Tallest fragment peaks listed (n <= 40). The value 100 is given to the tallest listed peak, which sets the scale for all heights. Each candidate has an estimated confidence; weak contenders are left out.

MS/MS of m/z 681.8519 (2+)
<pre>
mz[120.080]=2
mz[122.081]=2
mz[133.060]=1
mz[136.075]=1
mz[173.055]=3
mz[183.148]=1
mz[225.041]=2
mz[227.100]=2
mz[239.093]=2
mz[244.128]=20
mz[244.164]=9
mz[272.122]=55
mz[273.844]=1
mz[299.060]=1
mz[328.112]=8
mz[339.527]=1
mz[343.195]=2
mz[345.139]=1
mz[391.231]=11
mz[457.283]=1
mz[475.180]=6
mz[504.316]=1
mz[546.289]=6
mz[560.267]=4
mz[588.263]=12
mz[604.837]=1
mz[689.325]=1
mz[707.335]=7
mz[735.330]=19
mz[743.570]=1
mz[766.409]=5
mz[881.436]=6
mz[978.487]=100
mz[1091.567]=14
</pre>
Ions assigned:
244.164,y2
391.231,y3
504.316,y4
766.409,y6
881.436,y7
978.487,y8
1091.567,y9
546.289,y9++
173.055,b2
272.122,b3
244.128,a3
328.112,int(PDD)
475.180,int(PDDF)
588.263,int(PDDFL)
735.330,int(PDDFLF)
120.080,imm F
Suggested sequence: DGVLPDDFLFPK
Probability: 99%
Modifications: none | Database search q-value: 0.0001 | Measured neutral mass: 1361.689 Da | Order taken from the database: D1-G2, D7-F8, P11-K12

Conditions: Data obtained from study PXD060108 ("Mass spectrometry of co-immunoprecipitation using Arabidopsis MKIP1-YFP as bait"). In terms of species, the sample is from Arabidopsis thaliana. The sample: strain: Col-0; extract: anti-YFP co-immunoprecipitate. Proteins were cut into peptides with trypsin. Analysis was carried out on Q Exactive. The peak lists were processed by MaxQuant, which moves fragments of known charge to their 1+ m/z.